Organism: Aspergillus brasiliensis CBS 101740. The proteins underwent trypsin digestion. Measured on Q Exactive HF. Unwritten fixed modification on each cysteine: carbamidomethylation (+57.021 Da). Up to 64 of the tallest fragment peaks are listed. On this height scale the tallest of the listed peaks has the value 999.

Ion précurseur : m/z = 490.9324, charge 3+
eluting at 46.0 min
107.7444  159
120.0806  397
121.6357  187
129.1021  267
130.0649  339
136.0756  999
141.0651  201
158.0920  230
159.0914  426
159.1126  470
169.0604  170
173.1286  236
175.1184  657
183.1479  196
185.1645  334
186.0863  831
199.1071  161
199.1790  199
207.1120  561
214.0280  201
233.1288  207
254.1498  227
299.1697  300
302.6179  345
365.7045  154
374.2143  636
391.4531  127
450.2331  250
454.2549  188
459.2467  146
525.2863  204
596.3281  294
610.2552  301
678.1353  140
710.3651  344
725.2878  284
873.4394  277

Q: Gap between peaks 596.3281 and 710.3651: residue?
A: A difference of 114.0370 is observed; it matches asparagine (N), residue mass 114.0429.

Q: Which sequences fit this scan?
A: ANLLSVYNAAAHAR
Probability correct: 0.99

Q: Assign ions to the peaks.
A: y(1) 175.1184, y(4) 454.2549, y(5) 525.2863, y(6) 596.3281, y(7) 710.3651, b(2) 186.0863, b(3) 299.1697, b(2)-NH3 169.0604, a(2) 158.0920, imm(Y) 136.0756

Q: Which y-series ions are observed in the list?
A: y1, y4, y5, y6 and y7.

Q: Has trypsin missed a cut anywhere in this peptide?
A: Count: 0.

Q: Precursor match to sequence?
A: The mass error is +1.0 ppm, as the calculated m/z is 490.9319.

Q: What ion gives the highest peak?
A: At m/z 136.0756 the ion is imm(Y), which denotes the immonium ion of tyrosine.